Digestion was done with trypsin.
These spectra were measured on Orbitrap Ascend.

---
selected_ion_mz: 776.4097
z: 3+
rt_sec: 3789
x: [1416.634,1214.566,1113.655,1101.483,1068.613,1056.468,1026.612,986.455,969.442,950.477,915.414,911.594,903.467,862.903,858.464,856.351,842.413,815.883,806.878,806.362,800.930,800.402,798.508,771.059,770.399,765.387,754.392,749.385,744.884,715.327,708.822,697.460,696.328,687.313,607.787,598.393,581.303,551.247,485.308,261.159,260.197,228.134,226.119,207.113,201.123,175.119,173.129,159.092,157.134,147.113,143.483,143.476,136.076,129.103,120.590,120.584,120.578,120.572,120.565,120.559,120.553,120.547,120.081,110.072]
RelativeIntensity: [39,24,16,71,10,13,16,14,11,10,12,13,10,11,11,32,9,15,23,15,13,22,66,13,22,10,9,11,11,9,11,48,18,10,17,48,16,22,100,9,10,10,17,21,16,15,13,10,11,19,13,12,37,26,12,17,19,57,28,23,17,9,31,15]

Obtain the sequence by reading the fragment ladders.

From precursor m/z 776.4097 and charge 3+, the neutral mass comes to 2326.207 Da.

y series | from C-terminus | start H2O + H+ (19.018):
y1 147.113: +128.095 = K
y2 260.197: +113.084 = L/I
y4 485.308: +225.111 = maybe P + Q; order not shown
y5 598.393: +113.085 = L/I
y6 697.460: +99.067 = V
y7 798.508: +101.048 = T
y8 911.594: +113.086 = L/I
y9 1026.612: +115.018 = D
y10 1113.655: +87.043 = S
From the final y ion to the whole peptide (MH+): 1213.56 = a gap of unknown composition

Start at 1.007 (a proton) and follow the b series from the N-terminus:
b 687.313: +686.306 = a gap of unknown composition
b 800.402: +113.089 = L/I
b 915.414: +115.012 = D
b 986.455: +71.041 = A
b 1101.483: +115.028 = D
b 1214.566: +113.083 = L/I
b 1416.634: +202.068 = maybe A + M, or D + S; order not shown

So far the sequence reads {686.306}LDADLSDLTVL{225.111}LK, with masses in place of the unread parts. Read L as L or I.

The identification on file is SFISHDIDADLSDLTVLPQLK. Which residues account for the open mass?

Gap 686.306 -> SFISHD (686.302)
Gap 225.111 -> PQ (225.111)
Whole peptide: calculated 2326.206 Da, measured 2326.207.

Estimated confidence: high
Interpreted peaks:
ion	m/z
H immonium	110.072
F immonium	120.081
y1-H2O	129.103
y1	147.113
int IS-CO	173.129
int IS	201.123
a2	207.113
int PQ	226.119
y2	260.197
int FI	261.159
y4	485.308
b10++	551.247
y5	598.393
b11++	607.787
b6	687.313
y6	697.460
b13++	708.822
parent-H2O+++	770.399
y7	798.508
b7	800.402
b15-H2O++	806.878
b15++	815.883
y8	911.594
b8	915.414
b9	986.455
y9	1026.612
b10	1101.483
y10	1113.655
b11	1214.566
b13	1416.634